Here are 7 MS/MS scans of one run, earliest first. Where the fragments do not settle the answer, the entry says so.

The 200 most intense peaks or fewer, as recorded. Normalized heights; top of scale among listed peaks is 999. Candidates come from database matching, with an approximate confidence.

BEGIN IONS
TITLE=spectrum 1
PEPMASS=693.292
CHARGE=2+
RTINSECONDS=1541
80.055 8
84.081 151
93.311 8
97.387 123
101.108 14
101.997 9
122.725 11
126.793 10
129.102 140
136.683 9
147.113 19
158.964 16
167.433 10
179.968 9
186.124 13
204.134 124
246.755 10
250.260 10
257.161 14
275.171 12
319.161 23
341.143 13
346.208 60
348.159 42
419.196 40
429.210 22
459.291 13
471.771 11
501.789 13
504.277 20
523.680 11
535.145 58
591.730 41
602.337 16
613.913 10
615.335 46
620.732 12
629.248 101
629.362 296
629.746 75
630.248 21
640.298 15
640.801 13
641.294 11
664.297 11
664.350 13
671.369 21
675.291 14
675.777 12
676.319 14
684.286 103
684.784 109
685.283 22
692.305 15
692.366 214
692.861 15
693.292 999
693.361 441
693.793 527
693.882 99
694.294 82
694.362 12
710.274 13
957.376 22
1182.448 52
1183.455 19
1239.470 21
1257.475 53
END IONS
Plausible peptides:
* KGAGDGSDEEVDGK, carrying a sodium ion in place of a proton (+21.982 Da) at an undetermined site | 90%
Protein: Myosin-9 (MYH9, P35579)
Matched peaks: y1 147.113; y2 204.134; y3 319.161; y6 676.319; y9 957.376; y13 1257.475; y13^2 629.248; b2 186.124; b3 257.161; b5 429.210; b8 710.274; b12 1182.448; b12^2 591.730; b13 1239.470; y1-H2O 129.102; y13-NH3^2 620.732; a1 101.108; parent-H2O^2 684.286; parent-NH3^2 684.784; parent^2 693.292; immonium K-NH3 84.081; y13^2+i 629.746; y13^2+2i 630.248; parent-NH3^2+i 685.283; parent^2+i 693.793; parent^2+2i 694.294; b12+i 1183.455

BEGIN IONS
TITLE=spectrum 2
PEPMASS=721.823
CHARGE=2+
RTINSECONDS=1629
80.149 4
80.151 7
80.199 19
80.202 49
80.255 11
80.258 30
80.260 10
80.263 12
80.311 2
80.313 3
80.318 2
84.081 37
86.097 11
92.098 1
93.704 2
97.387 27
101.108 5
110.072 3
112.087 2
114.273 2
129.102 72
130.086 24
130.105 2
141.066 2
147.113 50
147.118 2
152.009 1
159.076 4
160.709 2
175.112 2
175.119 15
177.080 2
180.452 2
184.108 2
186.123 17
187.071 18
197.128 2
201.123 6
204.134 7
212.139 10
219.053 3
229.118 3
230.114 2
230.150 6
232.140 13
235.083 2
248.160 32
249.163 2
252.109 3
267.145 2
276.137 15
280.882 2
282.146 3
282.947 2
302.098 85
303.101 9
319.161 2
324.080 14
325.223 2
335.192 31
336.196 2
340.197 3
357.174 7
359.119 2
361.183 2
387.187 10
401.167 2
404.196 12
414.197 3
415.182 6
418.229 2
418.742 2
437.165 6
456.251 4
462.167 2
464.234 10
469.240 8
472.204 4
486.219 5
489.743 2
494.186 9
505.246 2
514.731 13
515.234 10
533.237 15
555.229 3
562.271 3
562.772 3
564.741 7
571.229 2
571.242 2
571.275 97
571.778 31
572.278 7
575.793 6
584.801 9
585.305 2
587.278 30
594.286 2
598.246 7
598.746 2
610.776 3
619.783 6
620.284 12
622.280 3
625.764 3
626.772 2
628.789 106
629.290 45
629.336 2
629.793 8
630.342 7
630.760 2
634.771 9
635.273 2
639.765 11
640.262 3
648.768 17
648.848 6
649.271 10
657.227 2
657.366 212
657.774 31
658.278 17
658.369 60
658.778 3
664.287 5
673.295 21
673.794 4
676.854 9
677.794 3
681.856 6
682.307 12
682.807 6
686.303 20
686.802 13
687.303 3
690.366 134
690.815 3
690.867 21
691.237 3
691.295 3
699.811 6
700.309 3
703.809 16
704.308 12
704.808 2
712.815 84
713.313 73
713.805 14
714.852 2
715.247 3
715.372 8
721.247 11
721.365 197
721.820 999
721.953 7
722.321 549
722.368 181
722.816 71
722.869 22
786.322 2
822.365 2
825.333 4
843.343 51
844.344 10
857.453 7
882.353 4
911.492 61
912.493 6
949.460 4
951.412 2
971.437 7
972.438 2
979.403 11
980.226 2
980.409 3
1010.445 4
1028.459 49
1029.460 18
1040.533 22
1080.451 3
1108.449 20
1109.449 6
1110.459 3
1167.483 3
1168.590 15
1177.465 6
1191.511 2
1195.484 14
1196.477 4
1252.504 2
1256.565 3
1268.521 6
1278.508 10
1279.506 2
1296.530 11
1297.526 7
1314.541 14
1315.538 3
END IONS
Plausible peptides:
* ADDLGKGGNEESTK with a sodium ion in place of a proton (+21.982 Da) (unlocalised) | 90%
Protein: Superoxide dismutase [Cu-Zn] (SOD1, P00441)
Matched peaks: y1 147.113; y2 248.160; y3 335.192; y4 464.234; y7 786.322; y8 843.343; y9 971.437; y9^2 486.219; y10 1028.459; y10^2 514.731; y11^2 571.275; y12 1256.565; y12^2 628.789; y13^2 686.303; b2 187.071; b3 302.098; b4 415.182; b5 472.204; b10 979.403; b11 1108.449; b12 1195.484; b12^2 598.246; b13 1296.530; b13^2 648.768; y1-H2O 129.102; y1-NH3 130.086; y2-H2O 230.150; y8-H2O 825.333; y10-H2O 1010.445; y11-H2O^2 562.271; y12-H2O^2 619.783; y13-NH3^2 677.794; b12-H2O 1177.465; b13-H2O 1278.508; b13-H2O^2 639.765; a2 159.076; a4 387.187; a10 951.412; a11 1080.451; a12 1167.483; parent-H2O^2 712.815; parent^2 721.820; int GK 186.123; int DL-CO 201.123; int DL 229.118; int DDLG 401.167; immonium K-NH3 84.081; immonium L/I 86.097; immonium K 101.108; y1-H2O+i 130.105; y2+i 249.163; b3+i 303.101; y3+i 336.196; y10^2+i 515.234; y11-H2O^2+i 562.772; y11^2+i 571.778; y11^2+2i 572.278; b12^2+i 598.746; y12^2+i 629.290; y12^2+2i 629.793; b13-H2O^2+i 640.262; b13^2+i 649.271; y13^2+i 686.802; y13^2+2i 687.303; parent-H2O^2+i 713.313; parent^2+i 722.321; parent^2+2i 722.816; y8+i 844.344; y9+i 972.438; b10+i 980.409; y10+i 1029.460; b11+i 1109.449; b11+2i 1110.459; b13-H2O+i 1279.506; b13+i 1297.526

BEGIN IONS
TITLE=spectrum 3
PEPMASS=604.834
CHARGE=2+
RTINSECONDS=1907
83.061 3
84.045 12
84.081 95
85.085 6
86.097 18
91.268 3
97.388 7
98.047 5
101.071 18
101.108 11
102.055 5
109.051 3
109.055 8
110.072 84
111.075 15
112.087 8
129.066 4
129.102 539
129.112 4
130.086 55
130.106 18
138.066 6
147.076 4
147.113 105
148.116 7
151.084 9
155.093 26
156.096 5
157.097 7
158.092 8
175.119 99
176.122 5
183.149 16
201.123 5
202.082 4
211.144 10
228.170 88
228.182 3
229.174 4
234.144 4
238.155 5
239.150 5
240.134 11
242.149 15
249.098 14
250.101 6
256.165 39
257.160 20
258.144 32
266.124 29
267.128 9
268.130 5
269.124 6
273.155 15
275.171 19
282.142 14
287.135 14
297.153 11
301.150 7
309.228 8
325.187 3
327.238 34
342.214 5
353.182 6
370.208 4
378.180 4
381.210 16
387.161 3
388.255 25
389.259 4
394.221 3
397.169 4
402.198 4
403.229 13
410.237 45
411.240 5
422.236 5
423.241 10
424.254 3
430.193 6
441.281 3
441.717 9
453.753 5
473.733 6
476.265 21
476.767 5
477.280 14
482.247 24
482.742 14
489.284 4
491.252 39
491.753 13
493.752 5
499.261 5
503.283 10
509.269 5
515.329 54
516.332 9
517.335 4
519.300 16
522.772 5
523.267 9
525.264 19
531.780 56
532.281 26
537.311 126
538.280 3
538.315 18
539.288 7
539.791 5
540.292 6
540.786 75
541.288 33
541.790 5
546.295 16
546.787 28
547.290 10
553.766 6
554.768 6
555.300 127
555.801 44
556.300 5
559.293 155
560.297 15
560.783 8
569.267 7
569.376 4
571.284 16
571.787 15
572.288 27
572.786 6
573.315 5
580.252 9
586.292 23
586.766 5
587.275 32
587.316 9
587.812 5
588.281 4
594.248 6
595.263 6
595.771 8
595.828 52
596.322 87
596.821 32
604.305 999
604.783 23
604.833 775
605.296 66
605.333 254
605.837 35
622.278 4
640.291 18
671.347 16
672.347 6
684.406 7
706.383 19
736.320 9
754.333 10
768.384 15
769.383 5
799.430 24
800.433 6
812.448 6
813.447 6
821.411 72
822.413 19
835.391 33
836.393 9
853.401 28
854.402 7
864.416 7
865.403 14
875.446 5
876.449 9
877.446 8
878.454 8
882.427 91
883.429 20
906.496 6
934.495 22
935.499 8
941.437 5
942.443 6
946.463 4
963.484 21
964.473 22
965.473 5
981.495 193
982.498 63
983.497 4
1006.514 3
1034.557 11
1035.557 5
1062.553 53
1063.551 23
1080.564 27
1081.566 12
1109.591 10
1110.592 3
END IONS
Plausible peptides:
* VKVNKDDIQK + a sodium ion in place of a proton (+21.982 Da) (site open) | 90%
Protein: Myosin-9 (MYH9, P35579)
Matched peaks: y1 147.113; y2 275.171; y3 388.255; y4 503.283; y5 640.291; y6 768.384; y7 882.427; y7^2 441.717; y8 981.495; y8^2 491.252; y9 1109.591; y9^2 555.300; b2 228.170; b3 327.238; b4 441.281; b5 569.376; b6 706.383; b7 821.411; b8 934.495; b9 1062.553; b9^2 531.780; y1-H2O 129.102; y1-NH3 130.086; y2-H2O 257.160; y2-NH3 258.144; y5-H2O 622.278; y7-H2O 864.416; y7-NH3 865.403; y8-H2O 963.484; y8-NH3 964.473; y8-H2O^2 482.247; y8-NH3^2 482.742; y9-H2O^2 546.295; y9-NH3^2 546.787; b2-NH3 211.144; b3-H2O 309.228; b4-NH3 424.254; b9-H2O^2 522.772; b9-NH3^2 523.267; a8 906.496; a9 1034.557; parent-H2O^2 595.828; parent-NH3^2 596.322; parent^2 604.833; int IQ 242.149; int KVN 342.214; immonium Q-NH3 84.045; immonium K-NH3 84.081; immonium L/I 86.097; immonium Q 101.071; immonium K 101.108; immonium K-NH3+i 85.085; y1-H2O+i 130.106; y1+i 148.116; b2+i 229.174; y3+i 389.259; y8^2+i 491.753; b9^2+i 532.281; y9-NH3^2+i 547.290; y9^2+i 555.801; y9^2+2i 556.300; parent-NH3^2+i 596.821; parent^2+i 605.333; parent^2+2i 605.837; y6+i 769.383; b7+i 822.413; y7+i 883.429; b8+i 935.499; y8-NH3+i 965.473; y8+i 982.498; y8+2i 983.497; a9+i 1035.557; b9+i 1063.551; y9+i 1110.592

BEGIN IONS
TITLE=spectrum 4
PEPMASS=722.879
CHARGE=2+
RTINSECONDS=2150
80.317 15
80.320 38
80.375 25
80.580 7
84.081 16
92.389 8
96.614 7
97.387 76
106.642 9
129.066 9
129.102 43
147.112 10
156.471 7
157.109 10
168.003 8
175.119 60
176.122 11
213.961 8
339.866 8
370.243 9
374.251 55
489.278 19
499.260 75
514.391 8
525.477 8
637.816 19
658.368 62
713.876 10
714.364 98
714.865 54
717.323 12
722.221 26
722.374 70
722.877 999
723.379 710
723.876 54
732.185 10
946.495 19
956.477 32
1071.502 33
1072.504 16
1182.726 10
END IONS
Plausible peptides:
* RQVDQLTN[+0.9840]DKAR | 65%
Matched peaks: y1 175.119; y3 374.251; y4 489.278; y8 946.495; b4 499.260; b8 956.477; b9 1071.502; y1-H2O 157.109; parent-H2O^2 713.876; parent-NH3^2 714.364; parent^2 722.877; immonium K-NH3 84.081; y1+i 176.122; parent-NH3^2+i 714.865; parent^2+i 723.379; parent^2+2i 723.876; b9+i 1072.504

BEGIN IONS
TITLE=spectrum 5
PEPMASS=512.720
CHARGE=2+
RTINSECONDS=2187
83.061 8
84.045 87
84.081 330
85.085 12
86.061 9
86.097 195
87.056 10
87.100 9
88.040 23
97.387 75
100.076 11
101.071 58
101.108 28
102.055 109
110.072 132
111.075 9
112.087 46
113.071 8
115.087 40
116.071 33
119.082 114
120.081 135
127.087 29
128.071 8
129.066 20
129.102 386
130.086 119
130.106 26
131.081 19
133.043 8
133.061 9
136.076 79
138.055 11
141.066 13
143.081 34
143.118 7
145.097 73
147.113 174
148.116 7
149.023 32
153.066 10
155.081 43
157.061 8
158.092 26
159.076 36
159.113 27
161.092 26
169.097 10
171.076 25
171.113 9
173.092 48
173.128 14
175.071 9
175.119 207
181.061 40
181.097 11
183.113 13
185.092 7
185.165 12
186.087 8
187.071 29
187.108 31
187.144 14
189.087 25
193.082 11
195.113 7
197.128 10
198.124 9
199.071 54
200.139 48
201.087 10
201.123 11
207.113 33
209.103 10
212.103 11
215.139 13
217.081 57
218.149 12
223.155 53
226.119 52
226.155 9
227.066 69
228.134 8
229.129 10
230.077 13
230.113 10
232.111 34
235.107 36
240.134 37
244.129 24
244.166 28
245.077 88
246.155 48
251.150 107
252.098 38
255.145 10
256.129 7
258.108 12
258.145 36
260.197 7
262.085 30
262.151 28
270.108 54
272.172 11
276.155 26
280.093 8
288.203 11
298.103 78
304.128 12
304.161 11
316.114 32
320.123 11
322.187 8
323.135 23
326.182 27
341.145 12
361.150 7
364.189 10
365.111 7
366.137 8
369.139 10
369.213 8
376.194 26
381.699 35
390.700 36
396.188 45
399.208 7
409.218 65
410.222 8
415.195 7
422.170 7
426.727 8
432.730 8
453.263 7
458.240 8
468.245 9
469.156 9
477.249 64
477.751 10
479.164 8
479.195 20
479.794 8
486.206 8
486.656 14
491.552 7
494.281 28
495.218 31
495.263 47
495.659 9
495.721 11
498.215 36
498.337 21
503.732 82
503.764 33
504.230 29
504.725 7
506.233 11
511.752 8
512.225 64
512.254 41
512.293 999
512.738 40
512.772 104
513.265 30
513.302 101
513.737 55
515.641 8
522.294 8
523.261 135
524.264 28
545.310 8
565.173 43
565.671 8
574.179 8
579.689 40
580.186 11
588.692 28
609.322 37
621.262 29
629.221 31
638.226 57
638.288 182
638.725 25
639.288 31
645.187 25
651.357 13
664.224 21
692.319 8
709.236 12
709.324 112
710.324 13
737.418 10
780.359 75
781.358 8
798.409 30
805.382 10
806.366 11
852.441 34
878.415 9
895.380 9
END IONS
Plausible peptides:
* EDAAN[+0.9840]NYAR | 98%
Modifications: deamidation on N5
Formula: C41H61N13O18
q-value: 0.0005
Residues whose order the peaks leave open: none
Matched peaks: y1 175.119; y2 246.155; y3 409.218; y4 523.261; y5 638.288; y6 709.324; y7 780.359; y8 895.380; b2 245.077; b3 316.114; y1-NH3 158.092; y2-NH3 229.129; y4-NH3 506.233; y5-NH3 621.262; b2-H2O 227.066; b3-H2O 298.103; b4-H2O 369.139; a1 102.055; a2 217.081; int DAA 258.108; immonium E-H2O 84.045; immonium N 87.056; immonium D 88.040; immonium R-NH3 112.087; immonium Y 136.076; y3+i 410.222; y4+i 524.264; y5+i 639.288; y6+i 710.324; y7+i 781.358

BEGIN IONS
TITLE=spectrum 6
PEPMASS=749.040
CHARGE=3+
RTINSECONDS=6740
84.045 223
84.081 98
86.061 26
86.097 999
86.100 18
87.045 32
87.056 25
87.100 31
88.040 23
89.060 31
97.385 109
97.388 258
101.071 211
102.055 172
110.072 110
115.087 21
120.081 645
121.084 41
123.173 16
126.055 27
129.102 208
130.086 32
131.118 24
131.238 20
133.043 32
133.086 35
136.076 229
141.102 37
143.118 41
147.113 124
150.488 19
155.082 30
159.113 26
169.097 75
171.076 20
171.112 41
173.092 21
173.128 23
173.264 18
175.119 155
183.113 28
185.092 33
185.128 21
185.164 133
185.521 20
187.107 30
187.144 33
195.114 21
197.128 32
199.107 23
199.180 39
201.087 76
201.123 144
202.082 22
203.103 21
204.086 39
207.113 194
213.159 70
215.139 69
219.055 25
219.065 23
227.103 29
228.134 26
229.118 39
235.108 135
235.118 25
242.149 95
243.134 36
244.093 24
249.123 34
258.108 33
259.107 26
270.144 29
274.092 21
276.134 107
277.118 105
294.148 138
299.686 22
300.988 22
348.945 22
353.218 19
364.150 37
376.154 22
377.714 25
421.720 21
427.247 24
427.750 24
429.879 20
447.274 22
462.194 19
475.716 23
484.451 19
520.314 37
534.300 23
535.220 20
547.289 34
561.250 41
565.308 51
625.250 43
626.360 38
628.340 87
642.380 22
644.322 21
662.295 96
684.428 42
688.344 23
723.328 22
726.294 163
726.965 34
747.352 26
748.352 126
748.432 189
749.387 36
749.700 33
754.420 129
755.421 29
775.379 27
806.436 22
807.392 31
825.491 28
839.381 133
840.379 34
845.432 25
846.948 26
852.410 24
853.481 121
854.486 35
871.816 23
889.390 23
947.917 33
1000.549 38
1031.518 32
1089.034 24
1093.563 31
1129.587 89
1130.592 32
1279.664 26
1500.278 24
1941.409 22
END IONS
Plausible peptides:
* IRENIQVFEFQLTSEDM[+15.9949]K at M+2 | 98%
Modifications: oxidation on M17
Formula: C98H155N25O33S
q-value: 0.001
Protein: Aldo-keto reductase family 1 member C4 (AKR1C4, P17516)
Residues whose order the peaks leave open: I1-I5, F10-Q11, S14-D16
Matched peaks: y1 147.113; y2 294.148; y5 625.250; y6 726.294; y7 839.381; b5 626.360; b6 754.420; b6^2 377.714; b7 853.481; b7^2 427.247; b8 1000.549; b9 1129.587; b9^2 565.308; y1-H2O 129.102; y1-NH3 130.086; y2-NH3 277.118; y5-CH4SO 561.250; y6-CH4SO 662.295; y7-CH4SO 775.379; y8-NH3^2 475.716; a7 825.491; immonium E-H2O 84.045; immonium K-NH3 84.081; immonium L/I 86.097; immonium N 87.056; immonium D 88.040; immonium Q 101.071; immonium E 102.055; immonium F 120.081; immonium F+i 121.084; b7^2+i 427.750; b6+i 755.421; y7+i 840.379; b7+i 854.486; b9+i 1130.592

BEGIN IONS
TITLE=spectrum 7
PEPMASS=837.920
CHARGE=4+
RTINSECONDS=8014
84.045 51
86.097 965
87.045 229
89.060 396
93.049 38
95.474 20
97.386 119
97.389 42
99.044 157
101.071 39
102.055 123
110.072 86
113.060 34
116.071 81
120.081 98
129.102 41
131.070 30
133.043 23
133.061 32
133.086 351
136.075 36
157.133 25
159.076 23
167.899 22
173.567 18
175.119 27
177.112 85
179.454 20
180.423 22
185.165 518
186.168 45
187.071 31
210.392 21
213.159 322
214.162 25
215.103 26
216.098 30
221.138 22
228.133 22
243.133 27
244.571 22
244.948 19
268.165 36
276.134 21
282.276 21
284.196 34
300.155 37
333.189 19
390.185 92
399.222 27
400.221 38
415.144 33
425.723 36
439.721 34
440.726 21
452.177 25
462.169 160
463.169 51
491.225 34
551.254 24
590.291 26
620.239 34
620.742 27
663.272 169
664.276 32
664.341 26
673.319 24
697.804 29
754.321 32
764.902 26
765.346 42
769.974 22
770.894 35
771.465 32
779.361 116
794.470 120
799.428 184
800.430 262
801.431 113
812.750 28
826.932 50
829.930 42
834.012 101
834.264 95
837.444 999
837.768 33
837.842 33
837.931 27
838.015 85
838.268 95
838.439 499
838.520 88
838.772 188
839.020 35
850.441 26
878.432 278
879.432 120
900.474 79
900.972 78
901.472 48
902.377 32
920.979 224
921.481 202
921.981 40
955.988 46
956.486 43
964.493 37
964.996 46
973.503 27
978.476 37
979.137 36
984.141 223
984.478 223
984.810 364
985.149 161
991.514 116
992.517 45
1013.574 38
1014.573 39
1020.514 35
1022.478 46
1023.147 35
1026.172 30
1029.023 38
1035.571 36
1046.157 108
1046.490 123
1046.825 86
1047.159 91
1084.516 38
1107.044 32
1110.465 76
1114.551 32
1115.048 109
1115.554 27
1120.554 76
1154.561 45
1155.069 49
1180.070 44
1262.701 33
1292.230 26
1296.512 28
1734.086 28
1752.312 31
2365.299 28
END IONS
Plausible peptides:
* VLADPSDDTKGFFDPNTHENLTYLQLLQ[+0.9840]R | 50%
* VLADPSDDTKGFFDPNTHENLTYLQ[+0.9840]LLQR | 30%
Matched peaks, taking the likeliest candidate: y1 175.119; y6 771.465; y8 1035.571; y10 1262.701; y12^2 764.902; y15^2 920.979; y16^2 978.476; y25^3 984.141; y26^3 1022.478; y27^3 1046.157; b2 213.159; b3 284.196; b4 399.222; y3-NH3 400.221; a2 185.165; int LAD 300.155; int KGF 333.189; int DPSD 415.144; immonium E-H2O 84.045; immonium L/I 86.097; immonium Q 101.071; immonium E 102.055; immonium H 110.072; immonium F 120.081; immonium Y 136.075; a2+i 186.168; b2+i 214.162; y15^2+i 921.481; y15^2+2i 921.981; y25^3+i 984.478; y25^3+2i 984.810; y25^3+3i 985.149; y27^3+i 1046.490; y27^3+2i 1046.825; y27^3+3i 1047.159

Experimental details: organism=Homo sapiens. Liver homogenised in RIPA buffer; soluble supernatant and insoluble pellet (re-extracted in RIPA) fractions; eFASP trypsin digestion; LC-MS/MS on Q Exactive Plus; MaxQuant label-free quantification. The sample: material: liver tissue; extract: insoluble fraction (RIPA pellet re-extraction). Proteins were subjected to digestion with trypsin. Mass spectrometer: Q Exactive Plus. Fragmentation method: HCD.